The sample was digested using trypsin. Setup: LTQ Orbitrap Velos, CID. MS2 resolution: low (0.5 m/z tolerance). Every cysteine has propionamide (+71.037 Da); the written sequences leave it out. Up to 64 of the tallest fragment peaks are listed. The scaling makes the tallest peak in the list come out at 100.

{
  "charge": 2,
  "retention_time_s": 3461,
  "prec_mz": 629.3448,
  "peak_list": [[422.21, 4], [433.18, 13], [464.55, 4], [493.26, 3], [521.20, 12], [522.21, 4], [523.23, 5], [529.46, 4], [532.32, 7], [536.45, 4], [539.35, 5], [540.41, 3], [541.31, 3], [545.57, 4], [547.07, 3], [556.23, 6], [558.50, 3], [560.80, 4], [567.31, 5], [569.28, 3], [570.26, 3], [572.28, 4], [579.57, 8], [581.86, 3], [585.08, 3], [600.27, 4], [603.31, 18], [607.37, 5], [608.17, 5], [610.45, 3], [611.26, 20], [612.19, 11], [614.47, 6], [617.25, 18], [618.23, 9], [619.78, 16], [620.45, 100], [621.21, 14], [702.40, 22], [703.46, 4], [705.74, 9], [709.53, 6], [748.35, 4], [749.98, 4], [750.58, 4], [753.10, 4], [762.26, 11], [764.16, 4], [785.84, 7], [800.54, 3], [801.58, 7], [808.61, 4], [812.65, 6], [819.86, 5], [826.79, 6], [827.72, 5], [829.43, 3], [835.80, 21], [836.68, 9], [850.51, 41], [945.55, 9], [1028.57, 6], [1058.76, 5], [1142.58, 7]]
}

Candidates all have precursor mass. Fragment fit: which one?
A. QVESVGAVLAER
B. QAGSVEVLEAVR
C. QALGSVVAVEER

Option C. b and y ions matched: 1 for A, 3 for B and 9 for C.

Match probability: 0.99
Fragment annotation:
m/z 433.18: y3+
m/z 532.32: y4+
m/z 539.35: b6-NH3+
m/z 603.31: y5+
m/z 620.45: precursor-H2O++
m/z 702.40: y6+
m/z 703.46: y6+ iso1
m/z 945.55: y9+